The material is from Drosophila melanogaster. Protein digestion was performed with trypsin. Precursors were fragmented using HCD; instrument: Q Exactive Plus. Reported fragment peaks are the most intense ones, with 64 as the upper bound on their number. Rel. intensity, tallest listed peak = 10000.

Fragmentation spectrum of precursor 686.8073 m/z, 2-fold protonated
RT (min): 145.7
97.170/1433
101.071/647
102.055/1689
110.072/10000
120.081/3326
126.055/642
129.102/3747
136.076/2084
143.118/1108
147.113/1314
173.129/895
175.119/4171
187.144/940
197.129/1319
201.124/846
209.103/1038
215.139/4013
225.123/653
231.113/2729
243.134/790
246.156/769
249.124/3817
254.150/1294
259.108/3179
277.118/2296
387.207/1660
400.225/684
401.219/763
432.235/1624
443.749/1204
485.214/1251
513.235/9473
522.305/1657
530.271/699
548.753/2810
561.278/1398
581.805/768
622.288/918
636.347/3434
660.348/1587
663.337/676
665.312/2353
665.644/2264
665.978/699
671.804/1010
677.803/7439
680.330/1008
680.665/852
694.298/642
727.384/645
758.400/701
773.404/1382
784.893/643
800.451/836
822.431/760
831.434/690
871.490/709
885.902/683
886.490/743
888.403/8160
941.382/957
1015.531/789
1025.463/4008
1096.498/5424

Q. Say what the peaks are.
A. [(102.055, "a1"), (110.072, "imm(H)"), (120.081, "imm(F)"), (175.119, "y1"), (209.103, "internal AH"), (246.156, "y2"), (249.124, "a2"), (259.108, "b2-H2O"), (277.118, "b2"), (432.235, "y3"), (485.214, "b4"), (513.235, "y7(2+)"), (548.753, "y8(2+)"), (561.278, "y4"), (622.288, "y9(2+)"), (660.348, "y5"), (677.803, "parent-H2O(2+)"), (888.403, "y6"), (941.382, "b7"), (1025.463, "y7"), (1096.498, "y8")]

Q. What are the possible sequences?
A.
1. [Acetyl]-SFAHC[Nethylmaleimide]VEWAR 0.85
2. something unlisted 0.15

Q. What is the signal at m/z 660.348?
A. The signal at m/z 660.348 is annotated y5: the last 5 residues (VEWAR), charge 1+.